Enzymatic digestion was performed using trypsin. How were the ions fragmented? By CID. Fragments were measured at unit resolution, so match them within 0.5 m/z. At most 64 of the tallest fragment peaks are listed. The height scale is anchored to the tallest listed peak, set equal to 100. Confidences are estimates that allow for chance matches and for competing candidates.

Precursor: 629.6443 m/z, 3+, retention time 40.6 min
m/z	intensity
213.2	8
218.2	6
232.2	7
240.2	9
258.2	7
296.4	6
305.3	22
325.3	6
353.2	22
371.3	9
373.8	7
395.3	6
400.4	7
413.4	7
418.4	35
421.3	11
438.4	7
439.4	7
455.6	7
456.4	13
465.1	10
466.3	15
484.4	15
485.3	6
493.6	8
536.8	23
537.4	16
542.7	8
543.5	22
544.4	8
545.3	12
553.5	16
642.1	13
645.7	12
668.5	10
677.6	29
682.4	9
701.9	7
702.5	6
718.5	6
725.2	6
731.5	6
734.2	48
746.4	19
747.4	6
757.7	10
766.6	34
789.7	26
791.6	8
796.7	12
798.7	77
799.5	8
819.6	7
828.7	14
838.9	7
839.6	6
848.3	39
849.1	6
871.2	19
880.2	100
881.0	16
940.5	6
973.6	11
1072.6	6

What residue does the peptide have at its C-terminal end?
The residue is arginine (R).

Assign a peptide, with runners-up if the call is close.
KYELAITQGHHTM[+15.9949]EGR
Confidence: high, 99%

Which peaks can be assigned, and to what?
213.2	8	none
218.2	6	none
232.2	7	y2
240.2	9	none
258.2	7	none
296.4	6	none
305.3	22	y5++
325.3	6	none
353.2	22	none
371.3	9	none
373.8	7	y6++
395.3	6	none
400.4	7	none
413.4	7	none
418.4	35	none
421.3	11	b3
438.4	7	none
439.4	7	none
455.6	7	none
456.4	13	none
465.1	10	none
466.3	15	none
484.4	15	none
485.3	6	none
493.6	8	none
536.8	23	none
537.4	16	none
542.7	8	none
543.5	22	none
544.4	8	none
545.3	12	none
553.5	16	none
642.1	13	y11++
645.7	12	none
668.5	10	y12-H2O++
677.6	29	y12++
682.4	9	none
701.9	7	none
702.5	6	none
718.5	6	b6
725.2	6	none
731.5	6	none
734.2	48	y13++
746.4	19	y6
747.4	6	y6 iso1
757.7	10	none
766.6	34	none
789.7	26	none
791.6	8	none
796.7	12	none
798.7	77	y14++
799.5	8	none
819.6	7	none
828.7	14	b14++
838.9	7	none
839.6	6	none
848.3	39	b15-H2O++ or b15-NH3++
849.1	6	none
871.2	19	none
880.2	100	y15++
881.0	16	none
940.5	6	y8
973.6	11	none
1072.6	6	none

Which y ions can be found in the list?
y2, y5, y6, y8, y11, y12, y13, y14 and y15.

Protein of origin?
Molybdopterin oxidoreductase (B9G79_10835, A0A1Z3N9A3, Bdellovibrio bacteriovorus), residues 744 to 759.